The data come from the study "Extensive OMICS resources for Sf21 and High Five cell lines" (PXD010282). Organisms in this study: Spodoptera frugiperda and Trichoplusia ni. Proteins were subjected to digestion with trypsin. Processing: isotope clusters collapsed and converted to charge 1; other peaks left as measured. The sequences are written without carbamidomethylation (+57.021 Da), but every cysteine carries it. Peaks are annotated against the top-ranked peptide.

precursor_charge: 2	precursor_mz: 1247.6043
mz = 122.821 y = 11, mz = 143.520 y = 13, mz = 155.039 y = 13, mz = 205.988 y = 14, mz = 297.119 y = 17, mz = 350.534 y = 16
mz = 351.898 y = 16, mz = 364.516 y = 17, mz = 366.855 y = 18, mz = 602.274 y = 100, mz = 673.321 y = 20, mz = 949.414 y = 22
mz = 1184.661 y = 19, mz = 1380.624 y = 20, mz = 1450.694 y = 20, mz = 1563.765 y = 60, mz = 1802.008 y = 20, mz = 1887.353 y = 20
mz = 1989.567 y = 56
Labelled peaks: y5 (602.274), y6 +A (673.321), y8 +FE (949.414), y13 (1450.694), y14 +L (1563.765), b3-H2O (297.119)
Putative IDs:
1. EQGVEFLQLATTDIFEAPDQDK	60%